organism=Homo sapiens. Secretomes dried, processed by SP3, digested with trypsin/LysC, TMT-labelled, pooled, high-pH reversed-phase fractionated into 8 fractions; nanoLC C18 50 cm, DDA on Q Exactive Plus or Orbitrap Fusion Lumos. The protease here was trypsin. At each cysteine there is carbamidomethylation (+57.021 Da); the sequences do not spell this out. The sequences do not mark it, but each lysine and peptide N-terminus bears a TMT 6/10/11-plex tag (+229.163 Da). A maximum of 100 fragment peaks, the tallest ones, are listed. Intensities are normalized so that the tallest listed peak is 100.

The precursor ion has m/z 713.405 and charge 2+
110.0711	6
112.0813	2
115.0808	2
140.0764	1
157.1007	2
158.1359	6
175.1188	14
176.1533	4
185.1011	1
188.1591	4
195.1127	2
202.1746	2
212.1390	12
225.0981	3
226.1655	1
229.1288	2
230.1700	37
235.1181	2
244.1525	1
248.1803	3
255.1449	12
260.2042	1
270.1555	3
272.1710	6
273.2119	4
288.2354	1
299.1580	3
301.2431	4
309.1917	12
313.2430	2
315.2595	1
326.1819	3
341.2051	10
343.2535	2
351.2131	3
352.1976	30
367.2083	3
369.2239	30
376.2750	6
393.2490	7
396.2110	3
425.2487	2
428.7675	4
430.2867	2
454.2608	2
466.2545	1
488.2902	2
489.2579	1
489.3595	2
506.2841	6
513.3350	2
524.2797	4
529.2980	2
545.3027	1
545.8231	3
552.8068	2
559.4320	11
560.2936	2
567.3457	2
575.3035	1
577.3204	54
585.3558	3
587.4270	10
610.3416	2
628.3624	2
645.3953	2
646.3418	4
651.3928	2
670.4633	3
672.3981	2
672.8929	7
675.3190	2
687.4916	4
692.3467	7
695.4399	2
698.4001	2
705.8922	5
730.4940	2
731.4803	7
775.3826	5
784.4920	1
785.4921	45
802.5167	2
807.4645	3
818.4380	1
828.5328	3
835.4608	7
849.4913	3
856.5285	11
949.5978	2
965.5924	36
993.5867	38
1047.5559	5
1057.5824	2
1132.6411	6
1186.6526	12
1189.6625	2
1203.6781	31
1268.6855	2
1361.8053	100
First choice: KM(+15.99)DAHPPR, 0.99
Modifications: oxidation on M2
Formula: C56[13C]8H106N16[15N]2O16S
Monoisotopic mass: 1424.7964 Da
Share of listed intensity explained: 45%
Bond coverage: 7 of 7
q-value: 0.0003
Observed mass: 1424.795 Da
Residues the ladder does not order: none
Assignments:
175.1188	y1
272.1710	y2
369.2239	y3
506.2841	y4
577.3204	y5
692.3467	y6
587.4270	b1
849.4913	b3
1057.5824	b5
529.2980	b5^2
255.1449	y2-NH3
351.2131	y3-H2O
352.1976	y3-NH3
489.2579	y4-NH3
560.2936	y5-NH3
675.3190	y6-NH3
775.3826	y7-CH4SO
670.4633	b2-CH4SO
785.4921	b3-CH4SO
856.5285	b4-CH4SO
993.5867	b5-CH4SO
559.4320	a1
110.0711	imm(H)
230.1700	intact tag